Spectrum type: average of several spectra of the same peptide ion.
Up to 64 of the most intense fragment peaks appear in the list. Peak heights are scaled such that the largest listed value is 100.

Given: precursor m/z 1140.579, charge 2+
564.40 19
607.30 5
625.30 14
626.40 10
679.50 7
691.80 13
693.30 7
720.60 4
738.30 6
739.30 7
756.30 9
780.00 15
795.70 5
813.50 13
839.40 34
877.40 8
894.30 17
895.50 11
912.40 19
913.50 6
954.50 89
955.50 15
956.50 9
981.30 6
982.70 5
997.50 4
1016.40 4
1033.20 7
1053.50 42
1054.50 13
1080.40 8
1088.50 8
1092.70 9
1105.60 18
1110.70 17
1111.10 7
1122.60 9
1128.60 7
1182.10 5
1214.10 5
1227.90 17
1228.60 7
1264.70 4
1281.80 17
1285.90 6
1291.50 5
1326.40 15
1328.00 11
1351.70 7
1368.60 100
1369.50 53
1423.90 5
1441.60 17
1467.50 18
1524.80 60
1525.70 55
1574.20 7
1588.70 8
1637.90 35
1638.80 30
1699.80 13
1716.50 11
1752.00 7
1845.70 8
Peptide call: SEAGGQILGVSEVVDFQEFIR (confident)
Mods: none | Molecular formula: C101H158N26O34 | Calculated mass: 2279.1434 Da | Explained intensity: 73% | Backbone bonds with an ion: 12 of 20 | Protein's organism: Schizosaccharomyces pombe
Labelled peaks: 564.40: y4, 625.30: b7-H2O, 738.30: b8-H2O, 739.30: b8-NH3, 756.30: b8, 813.50: b9, 839.40: y6, 894.30: b10-H2O, 912.40: b10, 913.50: b10 iso1, 954.50: y7, 955.50: y7 iso1, 981.30: b11-H2O, 1053.50: y8, 1054.50: y8 iso1, 1110.70: b12-H2O, 1128.60: b12, 1264.70: y10-NH3, 1281.80: y10, 1351.70: y11-NH3, 1368.60: y11, 1369.50: y11 iso1, 1441.60: b15, 1467.50: y12, 1524.80: y13, 1525.70: y13 iso1, 1588.70: b16, 1637.90: y14, 1638.80: y14 iso1, 1699.80: b17-NH3, 1845.70: b18

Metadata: The material is from Schizosaccharomyces pombe. The fragmentation method was CID. The fragment scans are low resolution (about ±0.5 m/z).